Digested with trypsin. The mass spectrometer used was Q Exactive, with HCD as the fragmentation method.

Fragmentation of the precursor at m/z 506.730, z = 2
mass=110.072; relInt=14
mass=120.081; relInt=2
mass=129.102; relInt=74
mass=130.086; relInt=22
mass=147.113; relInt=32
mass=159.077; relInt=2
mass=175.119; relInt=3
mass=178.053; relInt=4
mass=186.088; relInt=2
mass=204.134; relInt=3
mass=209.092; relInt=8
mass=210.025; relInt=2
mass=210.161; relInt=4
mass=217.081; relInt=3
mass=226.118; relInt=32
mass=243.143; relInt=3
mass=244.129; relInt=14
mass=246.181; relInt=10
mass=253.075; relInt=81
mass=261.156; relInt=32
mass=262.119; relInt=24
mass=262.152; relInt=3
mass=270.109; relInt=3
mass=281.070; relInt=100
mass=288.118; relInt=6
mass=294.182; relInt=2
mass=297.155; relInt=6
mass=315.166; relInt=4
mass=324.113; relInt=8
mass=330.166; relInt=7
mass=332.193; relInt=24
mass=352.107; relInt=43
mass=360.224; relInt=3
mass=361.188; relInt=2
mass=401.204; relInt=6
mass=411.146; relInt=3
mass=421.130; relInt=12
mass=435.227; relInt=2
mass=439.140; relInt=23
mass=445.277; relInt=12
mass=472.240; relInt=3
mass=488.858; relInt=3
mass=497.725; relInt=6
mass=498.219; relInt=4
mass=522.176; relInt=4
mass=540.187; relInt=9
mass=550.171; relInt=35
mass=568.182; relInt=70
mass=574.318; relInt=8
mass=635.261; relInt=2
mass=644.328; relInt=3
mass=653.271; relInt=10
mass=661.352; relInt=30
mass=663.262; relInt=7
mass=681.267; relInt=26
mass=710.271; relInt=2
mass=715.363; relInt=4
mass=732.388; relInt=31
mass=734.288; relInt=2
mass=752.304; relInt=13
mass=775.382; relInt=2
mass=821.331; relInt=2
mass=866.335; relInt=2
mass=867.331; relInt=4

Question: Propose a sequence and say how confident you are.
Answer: C[Pyro-carbamidomethyl]HASEIANK - 90%

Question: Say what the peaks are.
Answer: {"281.070": "b2", "253.075": "a2", "129.102": "y1-H2O", "568.182": "b5", "352.107": "b3", "550.171": "b5-H2O", "261.156": "y2", "147.113": "y1", "732.388": "y7", "661.352": "y6", "681.267": "b6", "332.193": "y3", "439.140": "b4", "130.086": "y1-NH3", "244.129": "y2-NH3", "110.072": "H immonium", "752.304": "b7", "445.277": "y4", "421.130": "b4-H2O", "653.271": "a6", "540.187": "a5", "324.113": "a3", "574.318": "y5", "663.262": "b6-H2O", "330.166": "internal-SEI", "497.725": "prec-H2O^2+", "288.118": "internal-ASE", "401.204": "internal-ASEI", "498.219": "prec-NH3^2+", "315.166": "y3-NH3", "715.363": "y7-NH3", "217.081": "internal-SE", "411.146": "a4", "243.143": "y2-H2O", "644.328": "y6-NH3", "270.109": "internal-ASE-H2O", "186.088": "internal-AN", "435.227": "y8^2+", "734.288": "b7-H2O", "159.077": "internal-AS"}